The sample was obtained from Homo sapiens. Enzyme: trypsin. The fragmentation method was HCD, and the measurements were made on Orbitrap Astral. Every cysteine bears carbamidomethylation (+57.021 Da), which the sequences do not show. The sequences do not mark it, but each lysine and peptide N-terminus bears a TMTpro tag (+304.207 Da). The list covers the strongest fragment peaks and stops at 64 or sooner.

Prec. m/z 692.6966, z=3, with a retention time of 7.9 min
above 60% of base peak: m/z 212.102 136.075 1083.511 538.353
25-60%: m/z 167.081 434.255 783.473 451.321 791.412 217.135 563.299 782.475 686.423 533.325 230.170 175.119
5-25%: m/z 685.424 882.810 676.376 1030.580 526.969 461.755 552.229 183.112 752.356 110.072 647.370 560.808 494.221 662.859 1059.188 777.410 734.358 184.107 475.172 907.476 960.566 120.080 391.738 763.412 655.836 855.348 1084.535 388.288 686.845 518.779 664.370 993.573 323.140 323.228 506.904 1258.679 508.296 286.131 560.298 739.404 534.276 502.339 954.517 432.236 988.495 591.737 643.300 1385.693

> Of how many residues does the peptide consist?
The peptide has 12 residues.

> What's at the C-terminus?
Lysine (K).

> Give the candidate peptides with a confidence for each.
EEEVYEPNPFSK [confident]

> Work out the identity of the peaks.
120.080  imm. F
136.075  imm. Y
391.738  y4^2
434.255  b1
451.321  y1
538.353  y2
563.299  b2
685.424  y3
763.412  a4
782.475  y4
791.412  b4
993.573  y6
1083.511  b6

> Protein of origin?
Muscular LMNA-interacting protein (MLIP, Q5VWP3), residues 883 to 894.

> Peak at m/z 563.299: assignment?
Peak m/z 563.299 -> b2: the first 2 residues (EE), charge 1+.

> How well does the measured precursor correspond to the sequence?
With a calculated m/z of 692.6976, the error comes to -1.4 ppm.

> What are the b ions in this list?
b1, b2, b4 and b6.